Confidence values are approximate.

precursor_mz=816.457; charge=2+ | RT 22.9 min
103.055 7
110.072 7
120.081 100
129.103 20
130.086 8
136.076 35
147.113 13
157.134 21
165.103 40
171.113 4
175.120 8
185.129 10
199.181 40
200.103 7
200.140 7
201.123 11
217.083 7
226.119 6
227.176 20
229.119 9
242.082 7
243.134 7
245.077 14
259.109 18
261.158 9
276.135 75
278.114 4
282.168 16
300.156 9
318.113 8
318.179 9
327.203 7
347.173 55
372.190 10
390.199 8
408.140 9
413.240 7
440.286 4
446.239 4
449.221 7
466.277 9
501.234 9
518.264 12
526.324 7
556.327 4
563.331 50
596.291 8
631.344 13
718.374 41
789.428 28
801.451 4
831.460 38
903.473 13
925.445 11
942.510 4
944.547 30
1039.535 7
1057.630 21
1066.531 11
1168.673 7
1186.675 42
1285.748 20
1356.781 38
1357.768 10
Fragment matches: imm F 120.081; y1-18 129.103; y1-17 130.086; y1 147.113; int AV 171.113; int LL-28 199.181; int QA 200.103; int IS 201.123; int LL 227.176; int VE 229.119; int EL 243.134; b2-17 259.109; y2 261.158; b2 276.135; int AVE 300.156; b3 347.173; y3-18 372.190; y3 390.199; int AVEL 413.240; b4 446.239; y4-17 501.234; y4 518.264; y5 631.344; y6 718.374; b7 801.451; y7 831.460; y8 944.547; y9 1057.630; y10-18 1168.673; y10 1186.675; y11 1285.748; y12 1356.781
Possible peptides:
- FQAVELLISLQENK (99%)
PTMs: none | Elemental formula: C74H122N18O23 | Calculated mass: 1630.8930 Da | Intensity explained: 64% | Bonds covered: 12 of 13 | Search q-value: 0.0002 | Protein: ABC transporter G family member 2 (PF3D7_1426500, Q8ILJ9) | Protein positions: 362-375 | Organism: Plasmodium falciparum | Neutral mass: 1630.899 Da

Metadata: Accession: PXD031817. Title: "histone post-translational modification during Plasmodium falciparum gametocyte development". The sample was taken from Plasmodium falciparum 3D7. Conditions of this sample: strain: 3D7; material: gametocytes; extract: acid-extracted histones, in-gel digest. The peptides come from proteins digested with trypsin. Mass spectrometer: Q Exactive Plus.